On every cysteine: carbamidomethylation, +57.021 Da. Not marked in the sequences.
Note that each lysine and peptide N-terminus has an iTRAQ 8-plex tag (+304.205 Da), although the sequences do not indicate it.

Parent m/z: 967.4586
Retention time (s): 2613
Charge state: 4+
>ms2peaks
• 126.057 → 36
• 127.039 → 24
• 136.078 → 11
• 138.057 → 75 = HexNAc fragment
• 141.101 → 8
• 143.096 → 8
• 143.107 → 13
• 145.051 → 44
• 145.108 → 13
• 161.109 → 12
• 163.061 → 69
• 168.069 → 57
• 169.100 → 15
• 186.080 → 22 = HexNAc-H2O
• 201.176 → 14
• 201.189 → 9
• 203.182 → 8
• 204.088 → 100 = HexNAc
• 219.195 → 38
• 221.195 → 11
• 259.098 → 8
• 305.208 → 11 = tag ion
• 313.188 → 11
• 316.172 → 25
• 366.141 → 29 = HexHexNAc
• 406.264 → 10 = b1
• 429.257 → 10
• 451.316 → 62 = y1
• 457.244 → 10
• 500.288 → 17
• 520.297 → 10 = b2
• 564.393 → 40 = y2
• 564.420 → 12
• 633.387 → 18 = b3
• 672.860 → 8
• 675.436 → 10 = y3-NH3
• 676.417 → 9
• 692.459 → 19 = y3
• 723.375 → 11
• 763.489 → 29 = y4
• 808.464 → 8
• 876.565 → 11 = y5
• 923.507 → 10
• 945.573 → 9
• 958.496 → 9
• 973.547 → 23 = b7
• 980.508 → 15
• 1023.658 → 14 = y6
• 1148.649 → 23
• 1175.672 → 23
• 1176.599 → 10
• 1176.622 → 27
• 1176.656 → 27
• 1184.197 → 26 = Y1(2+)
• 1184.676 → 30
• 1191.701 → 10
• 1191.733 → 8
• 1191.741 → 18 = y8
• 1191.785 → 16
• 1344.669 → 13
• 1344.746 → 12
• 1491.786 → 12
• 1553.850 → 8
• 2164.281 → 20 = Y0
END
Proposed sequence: TNISGPVPAFLAQLK plus an N-glycan near 1703 Da; its composition is open
Confidence: probable, 90%

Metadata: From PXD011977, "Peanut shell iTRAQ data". The biological material was derived from Arachis hypogaea. The peptides result from digestion with trypsin. Acquisition instrument: TripleTOF 5600.